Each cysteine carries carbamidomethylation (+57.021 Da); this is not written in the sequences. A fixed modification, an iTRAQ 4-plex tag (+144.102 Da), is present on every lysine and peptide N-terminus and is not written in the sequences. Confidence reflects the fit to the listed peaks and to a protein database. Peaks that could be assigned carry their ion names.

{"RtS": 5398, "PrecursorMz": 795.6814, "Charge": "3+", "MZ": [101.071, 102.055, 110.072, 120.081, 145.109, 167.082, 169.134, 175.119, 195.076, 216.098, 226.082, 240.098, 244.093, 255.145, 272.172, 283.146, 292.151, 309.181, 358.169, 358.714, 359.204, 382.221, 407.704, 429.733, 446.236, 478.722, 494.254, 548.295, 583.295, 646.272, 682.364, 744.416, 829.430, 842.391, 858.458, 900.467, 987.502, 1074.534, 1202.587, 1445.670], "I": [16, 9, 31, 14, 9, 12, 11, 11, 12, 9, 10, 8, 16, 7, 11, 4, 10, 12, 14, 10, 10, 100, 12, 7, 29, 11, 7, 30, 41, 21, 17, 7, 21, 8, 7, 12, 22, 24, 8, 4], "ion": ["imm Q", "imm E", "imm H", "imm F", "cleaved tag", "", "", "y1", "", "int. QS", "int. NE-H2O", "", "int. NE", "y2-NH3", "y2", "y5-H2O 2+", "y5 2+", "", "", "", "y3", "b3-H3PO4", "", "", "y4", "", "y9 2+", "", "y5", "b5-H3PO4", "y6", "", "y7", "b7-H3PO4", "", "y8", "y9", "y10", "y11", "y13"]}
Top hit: GPT[Phospho]PS[Phospho]PVNEQSSAFVHSSPR
Chance of being right: 0.99
Runners-up: none
Monoisotopic mass: 2384.0321 Da; Mass error: -4.1 ppm; Bond coverage: 12 of 19; Protein match: Junctional cadherin 5-associated protein (Jcad, Q5DTX6); Location: 482-501; Measured neutral mass: 2384.022 Da; Order not fixed by the main ion series: G1-V7, N8-E9

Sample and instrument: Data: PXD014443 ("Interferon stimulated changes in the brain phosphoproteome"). The origin of the sample is Mus musculus. Conditions of this sample: material: primary astrocytes; extract: singly phosphorylated peptides; fraction: 2. The sample was digested using trypsin. Acquired on Q Exactive.